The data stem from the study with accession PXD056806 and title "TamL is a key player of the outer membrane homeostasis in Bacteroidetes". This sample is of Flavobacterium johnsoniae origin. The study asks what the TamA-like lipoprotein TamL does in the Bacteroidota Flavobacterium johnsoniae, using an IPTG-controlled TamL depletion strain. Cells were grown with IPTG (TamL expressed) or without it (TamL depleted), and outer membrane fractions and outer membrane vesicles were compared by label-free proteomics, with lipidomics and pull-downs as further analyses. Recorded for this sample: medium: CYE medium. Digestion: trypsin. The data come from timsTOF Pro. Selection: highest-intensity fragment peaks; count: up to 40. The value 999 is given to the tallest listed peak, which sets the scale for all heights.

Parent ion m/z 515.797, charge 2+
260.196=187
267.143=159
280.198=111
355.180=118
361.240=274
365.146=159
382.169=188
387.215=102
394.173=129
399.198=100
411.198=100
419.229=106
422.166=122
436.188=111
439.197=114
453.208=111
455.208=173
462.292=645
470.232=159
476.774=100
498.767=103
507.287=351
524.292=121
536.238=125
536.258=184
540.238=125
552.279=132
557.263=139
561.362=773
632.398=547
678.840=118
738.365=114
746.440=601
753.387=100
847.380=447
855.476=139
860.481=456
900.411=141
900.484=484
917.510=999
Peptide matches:
1. LGNNAVTTKL (near certain, 99%)
Mods: none; Formula: C44H79N13O15; Intensity explained: 66%; Backbone bonds with an ion: 8 of 9; Source protein: RagB/SusD domain protein (Fjoh_0404, A5FMX2); Cleavage: one end was not made by the enzyme; Order not fixed by the main ion series: K9-L10
Annotated peaks:
260.196=187 [y2]
267.143=159 [b3-H2O]
280.198=111 [?]
355.180=118 [?]
361.240=274 [y3]
365.146=159 [?]
382.169=188 [b4-NH3]
387.215=102 [?]
394.173=129 [?]
399.198=100 [b4]
411.198=100 [?]
419.229=106 [?]
422.166=122 [?]
436.188=111 [?]
439.197=114 [?]
453.208=111 [b5-NH3]
455.208=173 [?]
462.292=645 [y4]
470.232=159 [b5]
476.774=100 [?]
498.767=103 [?]
507.287=351 [precursor-NH3^2]
524.292=121 [?]
536.238=125 [?]
536.258=184 [?]
540.238=125 [?]
552.279=132 [b6-NH3]
557.263=139 [?]
561.362=773 [y5]
632.398=547 [y6]
678.840=118 [?]
738.365=114 [?]
746.440=601 [y7]
753.387=100 [b8-H2O]
847.380=447 [?]
855.476=139 [?]
860.481=456 [y8]
900.411=141 [?]
900.484=484 [y9-NH3]
917.510=999 [y9]